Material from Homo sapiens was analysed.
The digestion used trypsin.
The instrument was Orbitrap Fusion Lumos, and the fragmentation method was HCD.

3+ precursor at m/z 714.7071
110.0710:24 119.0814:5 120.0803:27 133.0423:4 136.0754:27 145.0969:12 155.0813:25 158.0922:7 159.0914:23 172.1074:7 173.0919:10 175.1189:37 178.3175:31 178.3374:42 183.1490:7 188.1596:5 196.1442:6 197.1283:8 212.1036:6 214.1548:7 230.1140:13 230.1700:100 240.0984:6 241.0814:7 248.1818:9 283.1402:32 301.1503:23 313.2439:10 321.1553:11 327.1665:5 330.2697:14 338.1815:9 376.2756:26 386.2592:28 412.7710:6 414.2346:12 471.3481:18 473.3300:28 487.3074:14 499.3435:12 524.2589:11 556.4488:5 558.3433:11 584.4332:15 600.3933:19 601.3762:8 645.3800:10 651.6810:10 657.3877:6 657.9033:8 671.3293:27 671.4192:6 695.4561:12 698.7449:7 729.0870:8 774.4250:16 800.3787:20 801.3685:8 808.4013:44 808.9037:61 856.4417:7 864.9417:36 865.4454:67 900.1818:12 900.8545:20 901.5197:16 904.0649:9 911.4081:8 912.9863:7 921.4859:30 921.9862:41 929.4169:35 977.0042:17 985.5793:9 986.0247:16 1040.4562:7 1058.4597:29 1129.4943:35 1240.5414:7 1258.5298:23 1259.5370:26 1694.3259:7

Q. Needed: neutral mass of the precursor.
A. Applying (m/z − 1.00728) × 3 yields 2141.099 Da.

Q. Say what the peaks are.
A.
120.0803	immonium F
136.0754	immonium Y
145.0969	a2+
155.0813	b2-H2O+
158.0922	y1-NH3+
159.0914	immonium W
173.0919	b2+
175.1189	y1+
212.1036	int(TQ-H2O)
230.1140	int(TQ)
230.1700	intact tag
283.1402	b3-H2O+
301.1503	b3+
321.1553	y2-NH3+
338.1815	y2+
414.2346	b4+
471.3481	int(LK(+229.16))
487.3074	int(K(+229.16)E)
524.2589	y3+
558.3433	int(K(+229.16)EA)
584.4332	int(LLK(+229.16))
600.3933	int(LK(+229.16)E)
671.3293	y4+
800.3787	y5+
808.4013	y10++
808.9037	y10++ M+1
864.9417	y11++
865.4454	y11++ M+1
911.4081	y6-H2O+
921.4859	y12++
921.9862	y12++ M+1
929.4169	y6+
977.0042	y13-NH3++
1040.4562	y7-H2O+
1058.4597	y7+
1129.4943	y8+
1258.5298	y9+
1259.5370	y9+ M+1

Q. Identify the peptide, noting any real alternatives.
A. ATQLLK(+229.16)EAEEEFWYR
Certainty: very strong

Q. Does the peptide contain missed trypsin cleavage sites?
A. Yes: after K6 (1 in all).

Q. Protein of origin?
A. NADH dehydrogenase [ubiquinone] 1 beta subcomplex subunit 9 (NDUFB9, Q9Y6M9), residues 60 to 74.

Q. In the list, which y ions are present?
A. y1, y2, y3, y4, y5, y6, y7, y8, y9, y10, y11 and y12.

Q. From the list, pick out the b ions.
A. b2, b3 and b4.